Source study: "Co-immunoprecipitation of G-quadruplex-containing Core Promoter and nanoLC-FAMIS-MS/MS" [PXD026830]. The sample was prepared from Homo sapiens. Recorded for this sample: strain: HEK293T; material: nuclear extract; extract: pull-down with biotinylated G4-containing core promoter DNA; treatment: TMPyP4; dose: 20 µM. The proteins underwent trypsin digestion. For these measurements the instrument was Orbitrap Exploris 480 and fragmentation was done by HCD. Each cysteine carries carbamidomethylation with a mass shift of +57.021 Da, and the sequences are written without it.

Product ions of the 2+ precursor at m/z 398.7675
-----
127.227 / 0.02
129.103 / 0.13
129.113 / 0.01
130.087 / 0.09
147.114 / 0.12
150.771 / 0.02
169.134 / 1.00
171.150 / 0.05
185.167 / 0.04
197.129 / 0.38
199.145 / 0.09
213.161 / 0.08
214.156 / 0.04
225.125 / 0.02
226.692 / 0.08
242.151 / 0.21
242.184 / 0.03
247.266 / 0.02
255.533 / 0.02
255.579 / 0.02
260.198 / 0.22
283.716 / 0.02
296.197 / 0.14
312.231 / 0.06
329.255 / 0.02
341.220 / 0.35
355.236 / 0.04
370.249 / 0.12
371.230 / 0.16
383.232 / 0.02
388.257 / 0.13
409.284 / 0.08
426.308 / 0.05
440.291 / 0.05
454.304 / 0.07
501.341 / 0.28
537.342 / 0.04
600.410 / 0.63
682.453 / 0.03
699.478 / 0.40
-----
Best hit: PVVLQLK [secure, 99%]
Modified residues: none | Elemental formula: C38H69N9O9 | Theoretical neutral mass: 795.5218 Da | Precursor error: -1.7 ppm | Bond coverage: 6 of 6 | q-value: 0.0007 | Protein: Nucleolar complex protein 2 homolog (NOC2L, Q9Y3T9) | Protein's organism: Homo sapiens | Measured neutral mass: 795.520 Da
Peak labels:
a2: 169.134
y5: 600.410
y6: 699.478
b2: 197.129
VLQ internal: 341.220
y4: 501.341
y2: 260.198
LQ internal: 242.151
y3-NH3: 371.230
b3: 296.197
y1-H2O: 129.103
y3: 388.257
y1: 147.114
y3-H2O: 370.249
VV internal: 199.145
y1-NH3: 130.087
b4: 409.284
VL internal: 213.161
VLQL internal: 454.304
VVL internal: 312.231
VV-CO internal: 171.150
VVLQ internal: 440.291
LQ-CO internal: 214.156
VL-CO internal: 185.167
b5: 537.342
LQL internal: 355.236
y6-NH3: 682.453